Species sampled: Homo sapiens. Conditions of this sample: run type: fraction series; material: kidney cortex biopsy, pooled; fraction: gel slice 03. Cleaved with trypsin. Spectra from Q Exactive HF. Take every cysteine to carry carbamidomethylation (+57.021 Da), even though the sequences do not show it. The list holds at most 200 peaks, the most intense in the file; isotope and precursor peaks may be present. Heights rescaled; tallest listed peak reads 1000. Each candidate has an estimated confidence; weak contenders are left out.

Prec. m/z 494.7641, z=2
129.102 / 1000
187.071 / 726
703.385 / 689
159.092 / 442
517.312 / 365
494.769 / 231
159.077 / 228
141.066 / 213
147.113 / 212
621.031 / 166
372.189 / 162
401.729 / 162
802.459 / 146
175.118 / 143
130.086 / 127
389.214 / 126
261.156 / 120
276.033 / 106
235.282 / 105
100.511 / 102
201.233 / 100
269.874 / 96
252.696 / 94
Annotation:
y1 147.113
y2 261.156
y3 389.214
y4 517.312
y5 703.385
y6 802.459
y6^2 401.729
b2 187.071
y1-H2O 129.102
y1-NH3 130.086
y3-NH3 372.189
a2 159.077
imm(W) 159.092
Proposed sequence: GEVWKQNK
ID confidence: near certain
Backbone bonds with an ion: 6 of 7
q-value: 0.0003
Source protein: Low-density lipoprotein receptor-related protein 2 (LRP2, P98164)
Protein's organism: Homo sapiens